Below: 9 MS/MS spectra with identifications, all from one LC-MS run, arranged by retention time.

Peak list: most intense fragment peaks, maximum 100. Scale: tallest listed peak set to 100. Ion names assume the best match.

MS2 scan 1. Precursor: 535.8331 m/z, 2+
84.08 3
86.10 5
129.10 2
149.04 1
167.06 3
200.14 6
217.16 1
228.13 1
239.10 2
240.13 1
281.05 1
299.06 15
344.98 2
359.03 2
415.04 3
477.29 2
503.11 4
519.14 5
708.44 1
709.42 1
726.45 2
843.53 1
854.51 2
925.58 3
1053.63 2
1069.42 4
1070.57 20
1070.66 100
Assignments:
| m/z | ion |
|---|---|
| 217.16 | y2+ |
| 843.53 | y7+ |
| 228.13 | b2+ |
| 854.51 | b7+ |
| 477.29 | b8++ |
| 200.14 | a2+ |
| 1070.66 | precursor+ |
| 84.08 | imm K-NH3 |
| 86.10 | imm L/I |
Call: NIQKKEIVV (confidence 90%)
Formula: C48H87N13O14; Precursor neutral mass: 1069.652 Da

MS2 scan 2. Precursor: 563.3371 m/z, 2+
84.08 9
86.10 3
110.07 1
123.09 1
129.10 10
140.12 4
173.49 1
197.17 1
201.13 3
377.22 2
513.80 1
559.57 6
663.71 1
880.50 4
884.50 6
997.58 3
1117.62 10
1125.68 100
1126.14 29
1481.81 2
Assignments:
| m/z | ion |
|---|---|
| 884.50 | y9+ |
| 997.58 | y10+ |
| 880.50 | b9+ |
| 86.10 | imm L/I |
Call: KLADINGPAKV (confidence 90%)
Formula: C50H88N14O15; Precursor neutral mass: 1124.660 Da

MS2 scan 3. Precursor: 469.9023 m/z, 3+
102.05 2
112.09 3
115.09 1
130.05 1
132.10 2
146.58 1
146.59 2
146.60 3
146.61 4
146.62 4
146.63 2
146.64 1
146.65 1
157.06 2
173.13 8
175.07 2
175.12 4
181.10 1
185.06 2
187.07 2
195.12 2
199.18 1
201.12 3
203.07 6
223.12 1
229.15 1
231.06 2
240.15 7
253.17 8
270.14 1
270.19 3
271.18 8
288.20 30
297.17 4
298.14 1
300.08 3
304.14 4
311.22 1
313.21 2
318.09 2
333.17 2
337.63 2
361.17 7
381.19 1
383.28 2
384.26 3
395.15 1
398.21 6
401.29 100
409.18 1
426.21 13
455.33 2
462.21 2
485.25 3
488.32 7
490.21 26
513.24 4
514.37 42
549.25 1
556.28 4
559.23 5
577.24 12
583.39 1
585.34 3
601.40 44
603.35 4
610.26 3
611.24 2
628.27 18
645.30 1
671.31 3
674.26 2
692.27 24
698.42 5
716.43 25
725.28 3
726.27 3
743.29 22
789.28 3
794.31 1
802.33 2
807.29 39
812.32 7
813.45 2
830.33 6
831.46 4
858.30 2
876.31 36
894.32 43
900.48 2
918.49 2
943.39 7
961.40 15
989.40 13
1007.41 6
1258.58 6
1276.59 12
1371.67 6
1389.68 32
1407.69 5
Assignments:
| m/z | ion |
|---|---|
| 132.10 | y1+ |
| 288.20 | y2+ |
| 401.29 | y3+ |
| 514.37 | y4+ |
| 601.40 | y5+ |
| 716.43 | y6+ |
| 831.46 | y7+ |
| 918.49 | y8+ |
| 304.14 | b2+ |
| 361.17 | b3+ |
| 490.21 | b4+ |
| 577.24 | b5+ |
| 692.27 | b6+ |
| 807.29 | b7+ |
| 894.32 | b8+ |
| 1007.41 | b9+ |
| 1276.59 | b11+ |
| 270.19 | y2-H2O+ |
| 271.18 | y2-NH3+ |
| 383.28 | y3-H2O+ |
| 384.26 | y3-NH3+ |
| 583.39 | y5-H2O+ |
| 698.42 | y6-H2O+ |
| 813.45 | y7-H2O+ |
| 900.48 | y8-H2O+ |
| 240.15 | b2-CH4SO+ |
| 297.17 | b3-CH4SO+ |
| 426.21 | b4-CH4SO+ |
| 513.24 | b5-CH4SO+ |
| 559.23 | b5-H2O+ |
| 628.27 | b6-CH4SO+ |
| 674.26 | b6-H2O+ |
| 337.63 | b6-H2O++ |
| 743.29 | b7-CH4SO+ |
| 789.28 | b7-H2O+ |
| 395.15 | b7-H2O++ |
| 830.33 | b8-CH4SO+ |
| 876.31 | b8-H2O+ |
| 989.40 | b9-H2O+ |
| 1258.58 | b11-H2O+ |
| 333.17 | a3+ |
| 462.21 | a4+ |
| 549.25 | a5+ |
| 1407.69 | precursor+ |
| 173.13 | int(SI-CO) |
| 175.07 | int(SD-CO) |
| 185.06 | int(SD-H2O) |
| 187.07 | int(GE) |
| 201.12 | int(SI) |
| 203.07 | int(SD) |
| 231.06 | int(DD) |
| 300.08 | int(SDD-H2O) |
| 318.09 | int(SDD) |
| 102.05 | imm E |
| 112.09 | imm R-NH3 |
Call: RM[Oxidation]GESDDSILRL (confidence 99%)
Formula: C56H98N18O22S; Precursor neutral mass: 1406.685 Da

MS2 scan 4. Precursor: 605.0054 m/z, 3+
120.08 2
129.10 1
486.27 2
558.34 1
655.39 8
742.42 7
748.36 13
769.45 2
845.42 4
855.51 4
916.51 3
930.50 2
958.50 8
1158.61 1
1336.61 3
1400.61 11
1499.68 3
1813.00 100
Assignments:
| m/z | ion |
|---|---|
| 558.34 | y5+ |
| 655.39 | y6+ |
| 742.42 | y7+ |
| 855.51 | y8+ |
| 486.27 | b4+ |
| 748.36 | b6+ |
| 845.42 | b7+ |
| 958.50 | b8+ |
| 1158.61 | b10+ |
| 930.50 | a8+ |
| 1813.00 | precursor+ |
| 120.08 | imm F |
Call: RTLDFDPLLSPASPKR (confidence 90%)
Formula: C81H133N23O24; Precursor neutral mass: 1811.994 Da

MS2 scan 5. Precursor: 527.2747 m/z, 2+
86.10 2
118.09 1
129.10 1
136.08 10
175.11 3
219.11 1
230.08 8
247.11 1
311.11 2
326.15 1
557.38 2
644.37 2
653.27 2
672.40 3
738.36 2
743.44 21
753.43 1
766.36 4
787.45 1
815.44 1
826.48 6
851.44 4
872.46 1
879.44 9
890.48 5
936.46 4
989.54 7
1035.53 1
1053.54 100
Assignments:
| m/z | ion |
|---|---|
| 118.09 | y1+ |
| 175.11 | y2+ |
| 557.38 | y5+ |
| 672.40 | y6+ |
| 743.44 | y7+ |
| 890.48 | y8+ |
| 311.11 | b2+ |
| 653.27 | b5+ |
| 766.36 | b6+ |
| 879.44 | b7+ |
| 936.46 | b8+ |
| 826.48 | y8-CH4SO+ |
| 872.46 | y8-H2O+ |
| 247.11 | b2-CH4SO+ |
| 815.44 | b7-CH4SO+ |
| 738.36 | a6+ |
| 851.44 | a7+ |
| 1053.54 | precursor+ |
| 86.10 | imm L/I |
| 136.08 | imm Y |
Call: YM[Oxidation]ADRLLGV (confidence 99%)
Formula: C46H76N12O14S; Precursor neutral mass: 1052.535 Da

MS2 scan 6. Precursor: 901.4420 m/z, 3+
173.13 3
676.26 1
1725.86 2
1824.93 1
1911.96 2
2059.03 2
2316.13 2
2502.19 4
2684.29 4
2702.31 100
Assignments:
| m/z | ion |
|---|---|
| 1725.86 | y15+ |
| 1824.93 | y16+ |
| 1911.96 | y17+ |
| 2059.03 | y18+ |
| 2316.13 | y20+ |
| 2502.19 | y22+ |
| 173.13 | a2+ |
| 2702.31 | precursor+ |
Call: SLGEEQFSVGSVNFM[Oxidation]KQTNIQKNT (confidence 90%)
Formula: C115H184N32O41S; Precursor neutral mass: 2701.304 Da

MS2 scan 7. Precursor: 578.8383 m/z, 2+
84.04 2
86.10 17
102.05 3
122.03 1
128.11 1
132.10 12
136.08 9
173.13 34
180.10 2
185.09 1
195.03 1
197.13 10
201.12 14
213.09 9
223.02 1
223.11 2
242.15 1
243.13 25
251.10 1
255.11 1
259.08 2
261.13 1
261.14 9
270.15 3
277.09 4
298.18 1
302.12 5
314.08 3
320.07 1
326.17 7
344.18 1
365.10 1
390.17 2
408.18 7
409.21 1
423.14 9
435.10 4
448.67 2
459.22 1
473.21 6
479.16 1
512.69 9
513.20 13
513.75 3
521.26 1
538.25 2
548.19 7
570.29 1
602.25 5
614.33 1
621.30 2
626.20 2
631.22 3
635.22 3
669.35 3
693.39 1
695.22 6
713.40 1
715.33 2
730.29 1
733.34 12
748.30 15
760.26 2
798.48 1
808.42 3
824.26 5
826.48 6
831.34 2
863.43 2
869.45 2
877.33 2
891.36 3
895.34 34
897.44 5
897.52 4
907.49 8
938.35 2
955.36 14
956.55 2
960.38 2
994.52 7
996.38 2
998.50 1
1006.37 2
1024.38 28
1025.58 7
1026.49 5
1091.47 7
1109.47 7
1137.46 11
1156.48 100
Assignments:
| m/z | ion |
|---|---|
| 132.10 | y1+ |
| 956.55 | y8+ |
| 201.12 | b2+ |
| 614.33 | b5+ |
| 713.40 | b6+ |
| 826.48 | b7+ |
| 897.52 | b8+ |
| 1025.58 | b9+ |
| 242.15 | y2-H2O+ |
| 243.13 | y2-NH3+ |
| 173.13 | a2+ |
| 84.04 | imm E-H2O |
| 86.10 | imm L/I |
| 102.05 | imm E |
Call: SLQERVLAQL (confidence 95%)
Formula: C50H89N15O16; Precursor neutral mass: 1155.662 Da

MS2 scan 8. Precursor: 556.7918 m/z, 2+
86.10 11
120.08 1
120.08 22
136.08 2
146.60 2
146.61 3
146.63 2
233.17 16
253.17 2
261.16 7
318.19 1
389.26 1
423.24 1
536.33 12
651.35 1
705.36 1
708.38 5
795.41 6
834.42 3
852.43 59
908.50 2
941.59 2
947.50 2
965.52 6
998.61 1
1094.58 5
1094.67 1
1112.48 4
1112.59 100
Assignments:
| m/z | ion |
|---|---|
| 423.24 | y3+ |
| 536.33 | y4+ |
| 651.35 | y5+ |
| 708.38 | y6+ |
| 795.41 | y7+ |
| 852.43 | y8+ |
| 965.52 | y9+ |
| 261.16 | b2+ |
| 318.19 | b3+ |
| 947.50 | b9+ |
| 834.42 | y8-H2O+ |
| 233.17 | a2+ |
| 1112.59 | precursor+ |
| 86.10 | imm L/I |
| 120.08 | imm F |
Call: FLGSGDLRTF (confidence 99%)
Formula: C51H77N13O15; Precursor neutral mass: 1111.569 Da

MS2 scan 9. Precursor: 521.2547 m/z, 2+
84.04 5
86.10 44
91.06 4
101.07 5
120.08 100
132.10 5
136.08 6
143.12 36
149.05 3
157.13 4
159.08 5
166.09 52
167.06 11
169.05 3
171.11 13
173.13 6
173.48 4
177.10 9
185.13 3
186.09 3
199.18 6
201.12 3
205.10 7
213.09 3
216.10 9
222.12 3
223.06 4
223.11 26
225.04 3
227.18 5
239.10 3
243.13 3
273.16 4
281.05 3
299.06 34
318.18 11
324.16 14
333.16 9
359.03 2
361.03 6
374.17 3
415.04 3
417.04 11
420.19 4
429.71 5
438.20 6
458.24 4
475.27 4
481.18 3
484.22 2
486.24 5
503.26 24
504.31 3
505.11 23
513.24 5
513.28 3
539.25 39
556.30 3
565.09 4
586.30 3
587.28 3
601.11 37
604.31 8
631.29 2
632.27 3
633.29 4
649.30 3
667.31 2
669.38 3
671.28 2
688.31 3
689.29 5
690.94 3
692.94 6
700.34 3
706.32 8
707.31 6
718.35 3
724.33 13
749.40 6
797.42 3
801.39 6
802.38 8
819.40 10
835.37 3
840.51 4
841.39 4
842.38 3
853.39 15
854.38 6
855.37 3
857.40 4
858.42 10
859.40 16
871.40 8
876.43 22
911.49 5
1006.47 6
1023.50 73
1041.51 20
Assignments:
| m/z | ion |
|---|---|
| 166.09 | y1+ |
| 223.11 | y2+ |
| 324.16 | y3+ |
| 438.20 | y4+ |
| 539.25 | y5+ |
| 667.31 | y6+ |
| 724.33 | y7+ |
| 871.40 | y8+ |
| 171.11 | b2+ |
| 318.18 | b3+ |
| 503.26 | b5+ |
| 604.31 | b6+ |
| 718.35 | b7+ |
| 819.40 | b8+ |
| 876.43 | b9+ |
| 205.10 | y2-H2O+ |
| 420.19 | y4-H2O+ |
| 649.30 | y6-H2O+ |
| 706.32 | y7-H2O+ |
| 707.31 | y7-NH3+ |
| 853.39 | y8-H2O+ |
| 854.38 | y8-NH3+ |
| 486.24 | b5-NH3+ |
| 586.30 | b6-H2O+ |
| 587.28 | b6-NH3+ |
| 700.34 | b7-H2O+ |
| 801.39 | b8-H2O+ |
| 802.38 | b8-NH3+ |
| 858.42 | b9-H2O+ |
| 859.40 | b9-NH3+ |
| 143.12 | a2+ |
| 475.27 | a5+ |
| 1041.51 | precursor+ |
| 159.08 | int(TG) |
| 186.09 | int(GQ) |
| 216.10 | int(TN) |
| 333.16 | int(FGQ) |
| 374.17 | int(TNTG) |
| 84.04 | imm Q-NH3 |
| 86.10 | imm L/I |
| 101.07 | imm Q |
| 120.08 | imm F |
Call: GLFGQTNTGF (confidence 99%)
Formula: C47H68N12O15; Precursor neutral mass: 1040.495 Da

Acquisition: The specimen is from Homo sapiens. Experimental condition: run type: fraction series; strain: SK-N-MC expressing HLA-A*02:01; material: cells; health: Ewing sarcoma; treatment: untreated; extract: HLA class I peptides (bb7.2 immunoprecipitation); fraction: 5. Protease digestion: not performed. Source instrument: Orbitrap Fusion.